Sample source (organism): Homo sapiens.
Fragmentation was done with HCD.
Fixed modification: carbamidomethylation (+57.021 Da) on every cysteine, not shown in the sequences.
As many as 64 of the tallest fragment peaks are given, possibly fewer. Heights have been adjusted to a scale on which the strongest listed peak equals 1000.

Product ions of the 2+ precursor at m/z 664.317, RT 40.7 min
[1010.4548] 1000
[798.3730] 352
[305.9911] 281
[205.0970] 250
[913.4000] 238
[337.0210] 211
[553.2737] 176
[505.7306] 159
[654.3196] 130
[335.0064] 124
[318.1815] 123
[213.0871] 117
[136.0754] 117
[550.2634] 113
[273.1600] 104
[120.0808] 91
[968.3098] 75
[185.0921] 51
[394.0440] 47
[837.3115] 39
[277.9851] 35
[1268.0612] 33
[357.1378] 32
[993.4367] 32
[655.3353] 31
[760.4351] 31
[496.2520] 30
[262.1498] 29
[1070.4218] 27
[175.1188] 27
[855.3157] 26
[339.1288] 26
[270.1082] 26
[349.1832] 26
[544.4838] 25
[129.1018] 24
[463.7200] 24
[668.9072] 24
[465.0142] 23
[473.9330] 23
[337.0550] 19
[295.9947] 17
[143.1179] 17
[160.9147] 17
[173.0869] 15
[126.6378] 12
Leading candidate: FGIPDGSTGFSSR
Confidence in the match: 99%
PTMs: none | Theoretical neutral mass: 1326.6204 Da | Bond coverage: 10 of 12 | Measured neutral mass: 1326.619 Da | Residues whose order the peaks leave open: F1-G2, G6-S7
Marked peaks: 120.08 -> immonium F, 175.12 -> y1, 185.09 -> PD-CO internal, 205.10 -> b2, 213.09 -> PD internal, 262.15 -> y2, 270.11 -> PDG internal, 318.18 -> b3, 349.18 -> y3, 357.14 -> PDGS internal, 496.25 -> y4, 505.73 -> y10++, 553.27 -> y5, 654.32 -> y6, 798.37 -> y8, 913.40 -> y9, 1010.45 -> y10